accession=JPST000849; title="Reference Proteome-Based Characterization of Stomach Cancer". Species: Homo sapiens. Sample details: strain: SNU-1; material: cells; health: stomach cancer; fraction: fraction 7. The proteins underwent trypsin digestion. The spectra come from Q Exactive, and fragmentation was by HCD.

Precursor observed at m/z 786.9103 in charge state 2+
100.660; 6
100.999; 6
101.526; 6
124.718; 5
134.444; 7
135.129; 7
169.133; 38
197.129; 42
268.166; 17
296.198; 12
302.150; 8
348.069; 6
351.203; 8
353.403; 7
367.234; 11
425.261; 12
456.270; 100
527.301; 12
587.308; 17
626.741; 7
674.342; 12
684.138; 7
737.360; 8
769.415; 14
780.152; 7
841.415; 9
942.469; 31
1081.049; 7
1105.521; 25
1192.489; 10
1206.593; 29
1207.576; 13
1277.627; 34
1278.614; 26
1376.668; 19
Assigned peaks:
425.261,y3
841.415,y7
942.469,y8
1105.521,y9
1206.593,y10
1277.627,y11
1376.668,y12
197.129,b2
296.198,b3
367.234,b4
169.133,a2
268.166,internal PVA
Suggested sequence: VPVATYTNSSQPFR(+6.02) (99%)
Chemical formula: C64[13C]6H107N19O22; Mass error: +1.3 ppm; Backbone bonds with an ion: 7 of 13; Protein match: DNA polymerase delta subunit 2 (POLD2, P49005); Organism: Homo sapiens; Precursor neutral mass: 1571.806 Da; Stretches of unproven order: V1-P2, N8-Q11, P12-R14